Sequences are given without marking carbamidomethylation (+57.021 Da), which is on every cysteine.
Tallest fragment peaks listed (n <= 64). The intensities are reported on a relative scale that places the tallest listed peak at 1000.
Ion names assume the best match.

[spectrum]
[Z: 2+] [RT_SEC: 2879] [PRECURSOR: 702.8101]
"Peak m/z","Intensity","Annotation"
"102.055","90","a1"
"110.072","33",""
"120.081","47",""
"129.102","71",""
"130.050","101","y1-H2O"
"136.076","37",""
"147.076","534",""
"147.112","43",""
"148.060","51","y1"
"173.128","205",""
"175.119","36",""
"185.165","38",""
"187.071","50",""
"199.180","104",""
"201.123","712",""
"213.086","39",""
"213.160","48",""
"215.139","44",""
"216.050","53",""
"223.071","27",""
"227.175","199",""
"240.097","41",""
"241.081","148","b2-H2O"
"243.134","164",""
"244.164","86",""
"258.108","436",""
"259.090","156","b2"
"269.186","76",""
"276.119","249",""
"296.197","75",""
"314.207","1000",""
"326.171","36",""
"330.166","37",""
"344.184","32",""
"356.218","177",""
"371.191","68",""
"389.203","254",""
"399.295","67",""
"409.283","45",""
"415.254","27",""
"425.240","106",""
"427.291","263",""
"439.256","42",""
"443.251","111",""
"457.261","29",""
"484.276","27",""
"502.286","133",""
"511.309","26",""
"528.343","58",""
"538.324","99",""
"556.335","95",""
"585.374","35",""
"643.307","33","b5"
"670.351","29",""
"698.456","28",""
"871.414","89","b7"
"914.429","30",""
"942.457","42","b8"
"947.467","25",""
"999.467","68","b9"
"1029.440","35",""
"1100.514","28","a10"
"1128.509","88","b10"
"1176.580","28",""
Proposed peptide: EERIDLDAGEEE (0.80); or something else (0.20)
Measured neutral mass: 1403.606 Da

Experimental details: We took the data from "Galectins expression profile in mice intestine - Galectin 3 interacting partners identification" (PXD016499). The analysed material came from Mus musculus. The sample: strain: C57BL/6; material: jejunum enterocytes. Proteolysis was carried out with trypsin. Fragmentation mode: HCD.